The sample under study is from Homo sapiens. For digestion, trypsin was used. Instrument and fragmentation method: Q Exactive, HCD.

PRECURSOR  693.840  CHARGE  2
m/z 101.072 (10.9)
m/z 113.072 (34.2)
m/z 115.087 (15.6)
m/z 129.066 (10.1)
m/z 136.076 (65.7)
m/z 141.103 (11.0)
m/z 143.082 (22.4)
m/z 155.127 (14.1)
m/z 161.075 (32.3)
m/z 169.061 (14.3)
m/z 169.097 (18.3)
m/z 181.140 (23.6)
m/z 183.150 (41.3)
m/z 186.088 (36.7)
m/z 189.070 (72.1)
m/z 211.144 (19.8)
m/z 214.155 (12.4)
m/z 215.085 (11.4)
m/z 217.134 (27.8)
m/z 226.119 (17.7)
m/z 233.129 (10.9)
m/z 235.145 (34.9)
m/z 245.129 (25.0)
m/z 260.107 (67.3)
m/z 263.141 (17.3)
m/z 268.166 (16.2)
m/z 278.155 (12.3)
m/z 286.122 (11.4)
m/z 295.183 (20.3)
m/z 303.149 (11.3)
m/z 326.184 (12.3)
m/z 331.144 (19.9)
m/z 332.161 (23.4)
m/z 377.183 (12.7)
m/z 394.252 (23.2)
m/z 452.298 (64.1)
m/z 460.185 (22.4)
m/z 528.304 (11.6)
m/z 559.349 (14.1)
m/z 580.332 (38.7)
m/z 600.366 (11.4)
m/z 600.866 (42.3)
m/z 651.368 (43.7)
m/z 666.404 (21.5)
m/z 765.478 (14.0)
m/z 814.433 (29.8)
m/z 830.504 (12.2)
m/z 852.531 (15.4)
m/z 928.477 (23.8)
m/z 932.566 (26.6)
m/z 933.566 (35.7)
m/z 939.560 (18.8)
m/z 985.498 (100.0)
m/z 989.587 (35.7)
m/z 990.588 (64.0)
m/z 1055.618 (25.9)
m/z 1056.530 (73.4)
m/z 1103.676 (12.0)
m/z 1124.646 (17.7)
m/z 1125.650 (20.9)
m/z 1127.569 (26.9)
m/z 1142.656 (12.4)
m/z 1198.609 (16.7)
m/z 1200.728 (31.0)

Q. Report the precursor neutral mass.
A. Neutral mass: 1385.665 Da; formula: (m/z − 1.00728) × 2.

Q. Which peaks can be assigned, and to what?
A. 181.140 = y1 | 295.183 = y2 | 394.252 = y3 | 580.332 = y4 | 651.368 = y5 | 814.433 = y6 | 928.477 = y7 | 985.498 = y8 | 1056.530 = y9 | 1127.569 = y10 | 1198.609 = y11 | 189.070 = b2 | 260.107 = b3 | 331.144 = b4 | 278.155 = y2-NH3 | 161.075 = a2 | 303.149 = a4 | 101.072 = int. AG-CO | 115.087 = int. AA-CO | 129.066 = int. AG | 143.082 = int. AA | 136.076 = immonium Y

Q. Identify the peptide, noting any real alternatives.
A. GMAAAGNYAWVNR[Label:13C(6)] [99%]